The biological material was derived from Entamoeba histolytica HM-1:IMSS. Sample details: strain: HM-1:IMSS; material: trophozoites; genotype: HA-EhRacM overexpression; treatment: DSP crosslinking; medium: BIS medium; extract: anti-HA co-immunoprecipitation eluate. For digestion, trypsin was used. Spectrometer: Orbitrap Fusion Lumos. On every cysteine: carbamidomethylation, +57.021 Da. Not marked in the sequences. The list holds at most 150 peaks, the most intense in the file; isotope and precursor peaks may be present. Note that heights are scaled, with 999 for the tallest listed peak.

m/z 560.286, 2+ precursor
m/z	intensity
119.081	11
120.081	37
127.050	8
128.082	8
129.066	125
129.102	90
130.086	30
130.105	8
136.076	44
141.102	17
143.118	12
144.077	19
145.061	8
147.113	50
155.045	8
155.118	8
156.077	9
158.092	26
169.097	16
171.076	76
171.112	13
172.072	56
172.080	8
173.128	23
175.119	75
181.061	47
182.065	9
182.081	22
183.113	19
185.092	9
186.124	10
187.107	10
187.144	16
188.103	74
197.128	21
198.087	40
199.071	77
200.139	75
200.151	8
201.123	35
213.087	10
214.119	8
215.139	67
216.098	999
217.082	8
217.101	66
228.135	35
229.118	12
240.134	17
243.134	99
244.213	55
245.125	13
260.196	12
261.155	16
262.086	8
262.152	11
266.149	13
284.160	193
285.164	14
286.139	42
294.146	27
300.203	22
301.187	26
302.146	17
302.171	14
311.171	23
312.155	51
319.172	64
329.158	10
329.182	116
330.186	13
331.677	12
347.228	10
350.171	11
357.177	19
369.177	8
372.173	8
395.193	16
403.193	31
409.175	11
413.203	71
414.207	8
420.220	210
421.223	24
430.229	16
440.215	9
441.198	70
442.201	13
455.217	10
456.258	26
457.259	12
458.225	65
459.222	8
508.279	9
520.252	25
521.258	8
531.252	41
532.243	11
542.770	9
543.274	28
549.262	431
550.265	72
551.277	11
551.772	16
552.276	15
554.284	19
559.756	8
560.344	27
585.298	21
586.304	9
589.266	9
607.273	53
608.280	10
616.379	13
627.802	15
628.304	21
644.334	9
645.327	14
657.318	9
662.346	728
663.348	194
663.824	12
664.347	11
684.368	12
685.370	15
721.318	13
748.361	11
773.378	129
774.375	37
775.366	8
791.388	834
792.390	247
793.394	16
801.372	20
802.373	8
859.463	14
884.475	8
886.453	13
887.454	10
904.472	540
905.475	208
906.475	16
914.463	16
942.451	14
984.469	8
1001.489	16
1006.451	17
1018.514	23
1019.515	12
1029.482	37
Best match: TNIEIETGSR, probability 99%
PTMs: none
Elemental formula: C45H78N14O19
Calculated mass: 1118.5568 Da
Intensity explained: 75%
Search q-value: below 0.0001
Source protein: Nucleoplasmin-like domain-containing protein (EHI_099720, C4M6H5)
Organism: Entamoeba histolytica
Stretches of unproven order: none
Interpreted peaks:
127.050  int. GS-18
145.061  int. GS
158.092  y1-17
175.119  y1
188.103  a2
198.087  b2-18
199.071  b2-17
200.139  int. NI-28
215.139  int. IE-28
216.098  b2
217.101  b2+i
228.135  int. NI
243.134  int. IE
245.125  y2-17
262.152  y2
301.187  a3
302.146  y3-17
311.171  b3-18
312.155  b3-17
319.172  y3
329.182  b3
330.186  b3+i
331.677  y6^2
357.177  int. NIE
372.173  int. EIE
403.193  y4-17
420.220  y4
421.223  y4+i
430.229  a4
440.215  b4-18
441.198  b4-17
442.201  b4-17+i
458.225  b4
531.252  y5-18
549.262  y5
550.265  y5+i
551.277  parent-18^2
551.772  parent-17^2
552.276  parent-17^2+i
554.284  b5-17
644.334  y6-18
645.327  y6-17
662.346  y6
663.348  y6+i
664.347  y6+2i
773.378  y7-18
774.375  y7-18+i
791.388  y7
792.390  y7+i
793.394  y7+2i
904.472  y8
905.475  y8+i
906.475  y8+2i
1001.489  y9-17
1018.514  y9
1019.515  y9+i